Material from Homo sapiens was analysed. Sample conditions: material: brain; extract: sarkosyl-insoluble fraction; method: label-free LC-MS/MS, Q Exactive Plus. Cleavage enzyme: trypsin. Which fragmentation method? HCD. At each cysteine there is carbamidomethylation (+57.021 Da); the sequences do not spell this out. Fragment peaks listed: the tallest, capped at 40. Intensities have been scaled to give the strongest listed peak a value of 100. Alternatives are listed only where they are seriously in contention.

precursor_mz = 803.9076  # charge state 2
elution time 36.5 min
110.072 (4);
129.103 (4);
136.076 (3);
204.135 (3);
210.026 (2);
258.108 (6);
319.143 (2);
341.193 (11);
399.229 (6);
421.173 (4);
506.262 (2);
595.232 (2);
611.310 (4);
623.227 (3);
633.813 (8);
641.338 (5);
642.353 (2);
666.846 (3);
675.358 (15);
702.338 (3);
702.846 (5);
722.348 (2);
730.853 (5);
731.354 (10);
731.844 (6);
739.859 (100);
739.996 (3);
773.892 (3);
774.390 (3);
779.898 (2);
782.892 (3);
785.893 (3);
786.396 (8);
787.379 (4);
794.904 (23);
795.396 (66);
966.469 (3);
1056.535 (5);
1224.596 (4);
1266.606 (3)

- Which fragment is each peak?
  precursor-NH3++ = 795.396, precursor-H2O++ = 794.904, y11++ = 675.358, y3+ = 341.193, y12-NH3++ = 731.354, b11++ = 633.813, b3+ = 258.108, y7++ = 399.229, y9-NH3+ = 1056.535, y6+ = 641.338, b13++ = 730.853, b12++ M+1 = 702.846, b4+ = 421.173, imm. H = 110.072, y1-H2O+ = 129.103, y11-NH3++ = 666.846, b12++ = 702.338, b11+ = 1266.606, b8+ = 966.469, y2+ = 204.135, imm. Y = 136.076, b13-NH3++ = 722.348

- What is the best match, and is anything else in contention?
  #1 AGEYIFERGSRHGK (prob. 99%)